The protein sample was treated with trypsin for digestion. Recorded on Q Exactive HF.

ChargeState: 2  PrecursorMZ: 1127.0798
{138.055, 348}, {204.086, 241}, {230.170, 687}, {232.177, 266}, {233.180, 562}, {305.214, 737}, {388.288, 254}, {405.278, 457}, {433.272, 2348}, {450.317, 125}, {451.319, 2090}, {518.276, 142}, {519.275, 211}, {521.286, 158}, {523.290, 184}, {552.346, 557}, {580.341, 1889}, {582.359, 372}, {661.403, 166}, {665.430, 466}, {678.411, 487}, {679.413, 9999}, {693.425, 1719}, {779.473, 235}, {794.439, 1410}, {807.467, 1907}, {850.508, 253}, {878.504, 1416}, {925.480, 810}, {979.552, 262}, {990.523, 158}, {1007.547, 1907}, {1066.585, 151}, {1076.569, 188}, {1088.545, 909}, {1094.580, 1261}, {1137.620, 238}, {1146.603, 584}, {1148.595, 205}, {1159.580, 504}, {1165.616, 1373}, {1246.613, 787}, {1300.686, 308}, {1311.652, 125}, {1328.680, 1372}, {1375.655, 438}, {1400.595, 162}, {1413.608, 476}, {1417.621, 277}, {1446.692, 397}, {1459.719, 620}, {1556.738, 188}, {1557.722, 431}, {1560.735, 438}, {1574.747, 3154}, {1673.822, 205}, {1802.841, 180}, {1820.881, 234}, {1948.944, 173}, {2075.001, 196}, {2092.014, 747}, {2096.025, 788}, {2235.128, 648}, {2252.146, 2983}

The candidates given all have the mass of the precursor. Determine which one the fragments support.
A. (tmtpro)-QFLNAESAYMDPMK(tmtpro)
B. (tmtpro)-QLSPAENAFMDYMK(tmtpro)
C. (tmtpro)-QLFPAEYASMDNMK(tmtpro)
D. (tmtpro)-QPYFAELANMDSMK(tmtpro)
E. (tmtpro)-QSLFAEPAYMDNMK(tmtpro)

A; (tmtpro)-QFLNAESAYMDPMK(tmtpro). Number of matched b and y ions: 25 for A, 5 for B, 7 for C, 5 for D and 5 for E.

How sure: 99%
Assigned peaks:
451.32: y1
582.36: y2
679.41: y3
794.44: y4
925.48: y5
1088.55: y6
1159.58: y7
1246.61: y8
1375.66: y9
1446.69: y10
1560.74: y11
1673.82: y12
1820.88: y13
433.27: b1
580.34: b2
693.43: b3
807.47: b4
878.50: b5
1007.55: b6
1094.58: b7
1165.62: b8
1328.68: b9
1459.72: b10
1574.75: b11
1802.84: b13
661.40: y3-H2O
990.52: b6-NH3
1076.57: b7-H2O
1148.60: b8-NH3
1311.65: b9-NH3
1556.74: b11-H2O
1557.72: b11-NH3
405.28: a1
552.35: a2
665.43: a3
779.47: a4
850.51: a5
979.55: a6
1066.59: a7
1137.62: a8
1300.69: a9
305.21: whole tag